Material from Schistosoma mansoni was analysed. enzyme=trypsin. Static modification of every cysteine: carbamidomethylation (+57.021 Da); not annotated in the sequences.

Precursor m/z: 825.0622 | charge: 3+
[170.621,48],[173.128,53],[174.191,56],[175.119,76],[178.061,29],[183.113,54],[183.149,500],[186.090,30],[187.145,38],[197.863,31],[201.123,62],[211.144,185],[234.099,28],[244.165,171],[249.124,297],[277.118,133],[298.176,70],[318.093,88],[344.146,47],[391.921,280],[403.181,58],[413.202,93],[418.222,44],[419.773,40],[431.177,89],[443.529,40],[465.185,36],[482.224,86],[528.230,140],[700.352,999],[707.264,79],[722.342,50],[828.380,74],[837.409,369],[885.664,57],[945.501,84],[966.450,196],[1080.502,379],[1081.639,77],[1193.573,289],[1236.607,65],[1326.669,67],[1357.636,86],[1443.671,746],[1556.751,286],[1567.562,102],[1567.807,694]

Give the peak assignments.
{"y1": 175.12, "y3": 418.22, "y6": 700.35, "y7": 837.41, "y8": 966.45, "y9": 1080.50, "y10": 1193.57, "y12": 1443.67, "y12 2+": 722.34, "y13": 1556.75, "b2": 277.12, "a2": 249.12, "internal LS-CO": 173.13, "internal LS-H2O": 183.11, "internal PL-CO": 183.15, "internal LS": 201.12, "internal PL": 211.14, "internal PLS": 298.18, "internal SDD": 318.09, "internal DDI": 344.15, "internal PLSD": 413.20, "internal LSDD": 431.18, "internal PLSDD": 528.23}

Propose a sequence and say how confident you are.
FEPLSDDIISYINEHPNAGWR (99%)

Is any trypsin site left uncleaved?
No.

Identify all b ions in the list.
b2.

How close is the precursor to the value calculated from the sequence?
The m/z should be 825.0643 in theory, so the error is -2.5 ppm.

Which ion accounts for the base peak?
The peak at m/z 700.352 is assigned to y6, which represents the last 6 residues (PNAGWR), charge 1+.